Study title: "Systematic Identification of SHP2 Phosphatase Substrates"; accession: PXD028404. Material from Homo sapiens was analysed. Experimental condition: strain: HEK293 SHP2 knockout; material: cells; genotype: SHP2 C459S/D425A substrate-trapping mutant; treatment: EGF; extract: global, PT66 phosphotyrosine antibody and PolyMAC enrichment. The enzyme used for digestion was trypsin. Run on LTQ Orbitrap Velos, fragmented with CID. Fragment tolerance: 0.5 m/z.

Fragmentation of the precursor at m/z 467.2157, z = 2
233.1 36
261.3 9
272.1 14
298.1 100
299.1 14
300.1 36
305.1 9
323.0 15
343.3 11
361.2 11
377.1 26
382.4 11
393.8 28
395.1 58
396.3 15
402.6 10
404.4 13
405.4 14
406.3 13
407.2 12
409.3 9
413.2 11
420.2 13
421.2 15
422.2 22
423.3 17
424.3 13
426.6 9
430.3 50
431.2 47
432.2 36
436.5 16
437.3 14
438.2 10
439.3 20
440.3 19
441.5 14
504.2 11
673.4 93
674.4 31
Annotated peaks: 272.1: y2 | 343.3: y3 | 430.3: y4 | 673.4: y5 | 393.8: y6²⁺ | 261.3: b2 | 504.2: b3 | 233.1: a2 | 674.4: y5 13C
Ranking:
1. FLY[Phospho]SAPR, probability 98%
Formula: C41H61N10O13P | Monoisotopic mass: 932.4157 Da | Bond coverage: 5 of 6 | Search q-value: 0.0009